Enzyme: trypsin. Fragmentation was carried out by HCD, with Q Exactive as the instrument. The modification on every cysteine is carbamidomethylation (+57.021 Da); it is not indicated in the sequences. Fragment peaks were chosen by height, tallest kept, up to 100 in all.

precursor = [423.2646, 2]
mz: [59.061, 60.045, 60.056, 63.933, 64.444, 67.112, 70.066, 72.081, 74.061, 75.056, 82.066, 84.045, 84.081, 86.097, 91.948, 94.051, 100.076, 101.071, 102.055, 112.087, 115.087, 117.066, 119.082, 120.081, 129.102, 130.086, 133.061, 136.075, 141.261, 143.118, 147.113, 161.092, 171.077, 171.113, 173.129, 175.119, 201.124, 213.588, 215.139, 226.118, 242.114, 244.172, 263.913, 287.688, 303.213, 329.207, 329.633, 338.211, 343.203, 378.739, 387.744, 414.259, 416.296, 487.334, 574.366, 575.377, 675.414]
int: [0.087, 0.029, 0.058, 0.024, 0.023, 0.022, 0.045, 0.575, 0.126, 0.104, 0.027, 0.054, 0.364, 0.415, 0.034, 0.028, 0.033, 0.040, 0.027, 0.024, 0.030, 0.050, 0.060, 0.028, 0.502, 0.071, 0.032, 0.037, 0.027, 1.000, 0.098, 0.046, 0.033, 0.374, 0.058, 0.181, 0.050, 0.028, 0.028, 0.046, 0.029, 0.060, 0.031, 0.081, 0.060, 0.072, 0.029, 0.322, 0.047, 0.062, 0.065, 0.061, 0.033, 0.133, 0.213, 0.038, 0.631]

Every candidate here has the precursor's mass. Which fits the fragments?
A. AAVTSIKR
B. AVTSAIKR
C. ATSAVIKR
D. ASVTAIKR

B fits best. The b and y ion matches total 5 for A, 11 for B, 4 for C and 6 for D.

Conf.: 0.99
Peak identities: 60.045 imm S, 72.081 imm V, 74.061 imm T, 84.081 imm K-NH3, 86.097 imm L/I, 112.087 imm R-NH3, 143.118 a2, 171.113 b2, 173.129 int(VT-CO), 175.119 y1, 201.124 int(VT), 244.172 y4 2+, 287.688 y5 2+, 303.213 y2, 329.207 y6-H2O 2+, 338.211 y6 2+, 378.739 y7-H2O 2+, 387.744 y7 2+, 414.259 precursor-H2O 2+, 416.296 y3, 487.334 y4, 574.366 y5, 675.414 y6